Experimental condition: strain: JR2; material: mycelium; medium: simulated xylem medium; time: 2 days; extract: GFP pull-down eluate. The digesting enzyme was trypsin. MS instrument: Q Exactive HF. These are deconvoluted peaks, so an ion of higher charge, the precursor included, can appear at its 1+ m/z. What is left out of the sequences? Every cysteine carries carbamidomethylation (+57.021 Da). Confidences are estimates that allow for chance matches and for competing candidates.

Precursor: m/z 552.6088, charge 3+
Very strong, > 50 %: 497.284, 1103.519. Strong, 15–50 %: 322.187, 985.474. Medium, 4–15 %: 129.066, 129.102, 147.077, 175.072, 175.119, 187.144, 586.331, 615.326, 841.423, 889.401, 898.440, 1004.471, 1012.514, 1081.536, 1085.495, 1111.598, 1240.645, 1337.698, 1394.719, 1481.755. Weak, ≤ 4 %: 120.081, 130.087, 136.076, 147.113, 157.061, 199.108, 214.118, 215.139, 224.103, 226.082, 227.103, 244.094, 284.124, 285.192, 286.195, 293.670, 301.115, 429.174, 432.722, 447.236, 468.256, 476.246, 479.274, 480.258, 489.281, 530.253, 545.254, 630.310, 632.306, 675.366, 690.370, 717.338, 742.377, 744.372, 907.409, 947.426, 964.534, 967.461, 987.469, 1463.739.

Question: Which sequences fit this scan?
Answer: SSSGPEFVRPDPPQR
Posterior probability: 99%

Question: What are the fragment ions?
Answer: y1 (175.119) | y4 (497.284) | y8 (964.534) | y9 (1111.598) | y10 (1240.645) | y11 (1337.698) | y12 (1394.719) | y13 (1481.755) | b2 (175.072) | y4-H2O (479.274) | y4-NH3 (480.258) | y13-H2O (1463.739) | b2-H2O (157.061) | b3-H2O (244.094) | b4-H2O (301.115) | a2 (147.077) | internal GPE (284.124) | internal VRPD (468.256) | Imm-F (120.081)

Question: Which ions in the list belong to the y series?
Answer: y1, y4, y8, y9, y10, y11, y12 and y13.

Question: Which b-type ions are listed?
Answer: b2.

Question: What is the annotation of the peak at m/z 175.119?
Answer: Peak m/z 175.119 -> y1: the last residue (R), charge 1+.

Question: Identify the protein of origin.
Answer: Frequency clock protein (BJF96_g4188, A0AA44WK64), residues 595 to 609; number of other genes with the same peptide: 1.